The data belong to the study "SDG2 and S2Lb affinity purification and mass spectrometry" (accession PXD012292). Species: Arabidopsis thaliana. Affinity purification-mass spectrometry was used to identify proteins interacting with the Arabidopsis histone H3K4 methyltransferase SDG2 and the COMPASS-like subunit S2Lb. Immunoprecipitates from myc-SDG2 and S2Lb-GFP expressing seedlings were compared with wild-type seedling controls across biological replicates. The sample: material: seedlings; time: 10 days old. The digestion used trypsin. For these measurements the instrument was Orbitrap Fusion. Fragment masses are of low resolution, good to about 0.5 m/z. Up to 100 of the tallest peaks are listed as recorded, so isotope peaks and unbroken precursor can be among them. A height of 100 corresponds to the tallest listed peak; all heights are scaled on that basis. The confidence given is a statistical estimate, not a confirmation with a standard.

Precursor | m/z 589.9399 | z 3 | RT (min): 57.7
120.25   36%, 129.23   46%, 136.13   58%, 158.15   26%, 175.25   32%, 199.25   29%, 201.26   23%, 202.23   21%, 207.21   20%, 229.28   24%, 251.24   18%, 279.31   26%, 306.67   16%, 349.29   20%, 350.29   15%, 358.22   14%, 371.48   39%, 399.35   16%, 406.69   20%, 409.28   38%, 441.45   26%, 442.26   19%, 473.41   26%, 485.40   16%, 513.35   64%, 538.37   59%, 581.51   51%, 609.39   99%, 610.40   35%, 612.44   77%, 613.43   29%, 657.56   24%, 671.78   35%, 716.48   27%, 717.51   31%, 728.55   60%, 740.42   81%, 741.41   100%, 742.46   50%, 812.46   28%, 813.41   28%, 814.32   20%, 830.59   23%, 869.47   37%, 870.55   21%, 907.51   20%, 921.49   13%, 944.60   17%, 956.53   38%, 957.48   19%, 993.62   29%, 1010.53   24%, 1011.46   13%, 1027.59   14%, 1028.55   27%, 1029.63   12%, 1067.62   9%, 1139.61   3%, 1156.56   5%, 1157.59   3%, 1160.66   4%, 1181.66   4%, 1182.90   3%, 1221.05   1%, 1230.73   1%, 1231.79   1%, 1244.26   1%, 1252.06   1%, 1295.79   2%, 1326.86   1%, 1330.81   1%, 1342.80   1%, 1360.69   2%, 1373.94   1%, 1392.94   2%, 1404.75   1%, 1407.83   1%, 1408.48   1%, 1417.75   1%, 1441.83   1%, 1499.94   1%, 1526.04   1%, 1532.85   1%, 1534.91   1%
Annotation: y1 (175.25), y3 (409.28), y4 (538.37), y5 (609.39), y6 (740.42), y7 (869.47), y8 (956.53), y9 (1027.59), y10 (1156.56), b2 (279.31), b4 (513.35), b5 (612.44), b5²⁺ (306.67), b6 (741.41), b6²⁺ (371.48), b7 (812.46), b7²⁺ (406.69), b9 (1028.55), y1-NH3 (158.15), y2-NH3 (229.28), y10-NH3 (1139.61), b8-H2O²⁺ (441.45), a2 (251.24), a4 (485.40), b9-H2O or y9-NH3 (1010.53), Imm-Y (136.13), y5 isotope (610.40), b5 isotope (613.43), b6 isotope (742.46), y7 isotope (870.55), y8 isotope (957.48), b9 isotope (1029.63), y10 isotope (1157.59)
Best candidate: [Acetyl]-HVYAVEASEMAEYAR
P(correct): 55%
Lower-ranked matches: none found
Observed mass: 1766.798 Da